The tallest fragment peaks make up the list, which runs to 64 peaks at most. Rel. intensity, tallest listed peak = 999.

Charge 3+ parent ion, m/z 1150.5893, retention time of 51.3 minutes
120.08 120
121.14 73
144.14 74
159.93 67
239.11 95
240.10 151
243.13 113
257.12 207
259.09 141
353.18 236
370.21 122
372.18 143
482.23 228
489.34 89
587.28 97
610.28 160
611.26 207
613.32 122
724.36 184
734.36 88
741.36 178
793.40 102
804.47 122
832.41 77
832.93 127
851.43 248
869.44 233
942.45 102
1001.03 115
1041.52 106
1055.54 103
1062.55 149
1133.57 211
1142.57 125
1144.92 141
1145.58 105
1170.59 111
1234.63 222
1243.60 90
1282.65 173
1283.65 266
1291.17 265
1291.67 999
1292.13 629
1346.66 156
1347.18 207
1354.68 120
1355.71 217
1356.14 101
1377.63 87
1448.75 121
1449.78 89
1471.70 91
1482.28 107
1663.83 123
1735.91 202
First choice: QQLEELQPEFVNFLASQTITAEEWETIKK
Est. probability: 90%
Not ruled out: n/a
Chemical formula: C156H241N37O51
Mass error: +1.7 ppm
Protein: Histidyl-tRNA synthetase (Celly_0307, F0RHN3)
Protein positions: 9-37
Taxon: Cellulophaga lytica
Precursor neutral mass: 3448.746 Da
Explained peaks: 1291.17: y22^2 | 851.43: b7-H2O | 353.18: b3-NH3 | 869.44: b7 | 482.23: b4-NH3 | 1234.63: y10 | 1133.57: y9 | 257.12: b2 | 611.26: b5-NH3 | 724.36: b6-NH3 | 1282.65: y22-NH3^2 | 610.28: b5-H2O | 1346.66: y23-NH3^2 | 240.10: b2-NH3 | 1062.55: y8 | 372.18: int. LEE | 1144.92: p-NH3^3 | 259.09: int. EE | 1663.83: y14 | 804.47: y6 | 370.21: b3 | 1448.75: y12 | 120.08: immonium F | 243.13: int. LE | 587.28: int. PEFVN | 239.11: b2-H2O | 489.34: y4 | 832.41: y14^2

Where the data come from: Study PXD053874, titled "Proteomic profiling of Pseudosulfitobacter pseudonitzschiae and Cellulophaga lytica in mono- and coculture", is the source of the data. The study's record names Cellulophaga lytica and Pseudosulfitobacter pseudonitzschiae. Sample details: material: cells from agar colonies; medium: RMAR agar (1.2% agar). Protease used: trypsin. Instrument: Orbitrap Exploris 480; fragmentation: HCD.